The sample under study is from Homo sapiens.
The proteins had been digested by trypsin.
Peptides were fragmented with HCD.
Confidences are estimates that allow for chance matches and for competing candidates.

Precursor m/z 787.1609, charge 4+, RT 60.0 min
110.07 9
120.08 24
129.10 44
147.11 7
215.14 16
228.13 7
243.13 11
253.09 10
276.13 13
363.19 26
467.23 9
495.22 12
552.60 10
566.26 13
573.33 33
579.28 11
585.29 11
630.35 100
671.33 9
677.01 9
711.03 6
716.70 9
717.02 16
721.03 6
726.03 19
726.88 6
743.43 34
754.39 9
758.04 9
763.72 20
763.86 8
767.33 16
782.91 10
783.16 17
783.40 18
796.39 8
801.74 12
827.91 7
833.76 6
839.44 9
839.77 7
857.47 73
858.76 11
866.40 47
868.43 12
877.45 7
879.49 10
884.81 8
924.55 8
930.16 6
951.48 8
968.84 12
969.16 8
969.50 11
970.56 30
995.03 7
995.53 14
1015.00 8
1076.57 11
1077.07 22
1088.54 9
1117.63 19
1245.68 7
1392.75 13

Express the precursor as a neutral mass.
3144.614 Da, which is the difference m/z − 1.00728 multiplied by 4.

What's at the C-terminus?
Lysine (K).

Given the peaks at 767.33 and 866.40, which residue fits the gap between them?
The peaks are 99.07 apart, matching valine (V) with residue mass 99.07.

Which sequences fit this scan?
LEDHASNVKYTMHKVFQFLNLGPLSEK
Probability correct: 99%

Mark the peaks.
y6 (630.35), y8 (857.47), b8 (866.40), y1-18 (129.10), y7 (743.43), y5 (573.33), y9 (970.56), y3 (363.19), immonium F (120.08), y18^2 M+1 (1077.07), b19^3 (763.72), b18^3 (726.03), y10 (1117.63), prec-17^4 M+2 (783.40), prec-17^4 M+1 (783.16), b7 (767.33), a2 (215.14), y17^2 M+1 (995.53), int(FQ) (276.13), b5 (566.26), y12 (1392.75), b4 (495.22), b20^3 (801.74), b15-18^2 (868.43), b10^2 (579.28), b2 (243.13), b15^3 (585.29), y18^2 (1076.57), prec-17^4 (782.91), int(DH) (253.09), b17^3 (677.01), immonium H (110.07), b18^2 (1088.54), a4 (467.23), b17^2 (1015.00), b13^2 (763.86), y11 (1245.68), b15^2 (877.45), y1 (147.11), b14^2 (827.91), int(LN) (228.13), y17^2 (995.03), y24^3 (930.16)

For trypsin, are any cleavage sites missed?
Yes, 2; the enzyme did not cut after K9 and K14.

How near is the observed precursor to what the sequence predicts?
m/z (calc) = 787.1589; error = +2.5 ppm.